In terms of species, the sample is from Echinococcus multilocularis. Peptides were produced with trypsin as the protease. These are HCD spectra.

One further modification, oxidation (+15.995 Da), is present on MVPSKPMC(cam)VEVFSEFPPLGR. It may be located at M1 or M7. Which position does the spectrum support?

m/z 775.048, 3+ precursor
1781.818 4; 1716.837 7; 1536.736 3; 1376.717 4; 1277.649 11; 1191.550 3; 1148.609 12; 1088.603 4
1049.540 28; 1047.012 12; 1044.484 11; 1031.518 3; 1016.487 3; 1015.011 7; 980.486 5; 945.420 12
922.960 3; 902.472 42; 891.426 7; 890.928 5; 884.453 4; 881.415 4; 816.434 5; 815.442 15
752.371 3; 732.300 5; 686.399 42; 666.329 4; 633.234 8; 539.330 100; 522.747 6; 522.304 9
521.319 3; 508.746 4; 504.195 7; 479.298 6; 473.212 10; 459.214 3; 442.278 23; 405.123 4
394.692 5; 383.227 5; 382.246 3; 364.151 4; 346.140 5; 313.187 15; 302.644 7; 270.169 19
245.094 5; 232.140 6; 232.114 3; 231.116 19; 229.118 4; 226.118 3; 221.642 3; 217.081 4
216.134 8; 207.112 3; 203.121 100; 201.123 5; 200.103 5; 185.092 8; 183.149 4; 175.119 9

M7 fits b2 at 231.116, y15++ at 890.928 and y18++ at 1047.012; the alternative, M1, fails to. M7 is the modified position, so the peptide reads MVPSKPM(ox)C(cam)VEVFSEFPPLGR.

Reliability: near certain, 99%
What each peak is: 175.119 [y1]; 185.092 [int. PS]; 201.123 [int. VE-CO]; 203.121 [a2]; 216.134 [int. SK]; 217.081 [int. SE]; 221.642 [y4++]; 229.118 [int. VE]; 231.116 [b2]; 232.140 [y2]; 245.094 [int. PM(ox)]; 270.169 [y5++]; 313.187 [int. PSK]; 346.140 [int. FSE-H2O]; 364.151 [int. FSE]; 405.123 [int. PM(ox)C(cam)]; 442.278 [y4]; 504.195 [int. PM(ox)C(cam)V]; 522.304 [y5-NH3]; 539.330 [y5]; 633.234 [int. PM(ox)C(cam)VE]; 686.399 [y6]; 732.300 [int. PM(ox)C(cam)VEV]; 815.442 [y7]; 890.928 [y15++]; 891.426 [y15++ isotope]; 902.472 [y8]; 1015.011 [y18-CH4SO++]; 1047.012 [y18++]; 1049.540 [y9]; 1148.609 [y10]; 1277.649 [y11]; 1376.717 [y12]; 1716.837 [y15-CH4SO]